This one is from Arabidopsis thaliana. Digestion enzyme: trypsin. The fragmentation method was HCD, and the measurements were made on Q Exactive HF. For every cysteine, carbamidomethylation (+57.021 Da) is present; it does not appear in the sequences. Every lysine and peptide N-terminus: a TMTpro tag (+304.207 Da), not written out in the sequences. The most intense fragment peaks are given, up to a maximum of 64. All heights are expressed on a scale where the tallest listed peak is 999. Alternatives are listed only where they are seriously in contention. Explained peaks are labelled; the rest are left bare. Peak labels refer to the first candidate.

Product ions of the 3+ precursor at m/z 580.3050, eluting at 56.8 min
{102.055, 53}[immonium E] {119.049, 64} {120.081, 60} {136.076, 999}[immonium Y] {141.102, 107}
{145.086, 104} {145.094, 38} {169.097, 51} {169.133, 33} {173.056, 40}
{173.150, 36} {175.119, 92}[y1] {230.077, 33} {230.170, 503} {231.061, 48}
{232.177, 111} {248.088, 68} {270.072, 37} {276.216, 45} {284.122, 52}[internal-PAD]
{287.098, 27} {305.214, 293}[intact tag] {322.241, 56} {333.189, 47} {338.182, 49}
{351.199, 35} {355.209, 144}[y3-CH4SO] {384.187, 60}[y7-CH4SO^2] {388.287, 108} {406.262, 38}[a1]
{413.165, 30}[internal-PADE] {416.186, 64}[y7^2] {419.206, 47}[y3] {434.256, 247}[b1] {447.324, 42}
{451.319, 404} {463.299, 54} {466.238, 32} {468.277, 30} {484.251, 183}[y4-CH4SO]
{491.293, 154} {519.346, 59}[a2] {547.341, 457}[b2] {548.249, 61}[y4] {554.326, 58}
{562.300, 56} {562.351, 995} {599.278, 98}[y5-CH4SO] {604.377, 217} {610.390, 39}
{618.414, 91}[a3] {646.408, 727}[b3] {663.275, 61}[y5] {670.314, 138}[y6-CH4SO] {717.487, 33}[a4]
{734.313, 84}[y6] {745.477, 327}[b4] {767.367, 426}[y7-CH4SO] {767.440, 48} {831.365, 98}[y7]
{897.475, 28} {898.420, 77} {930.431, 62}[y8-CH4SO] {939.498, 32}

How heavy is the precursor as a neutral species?
It is 1737.893 Da, since (m/z − 1.00728) × 3 gives that value.

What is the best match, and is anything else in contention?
{"ELVVYPADEPM(+15.99)R": "secure"}

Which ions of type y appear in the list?
y1, y3, y4, y5, y6 and y7.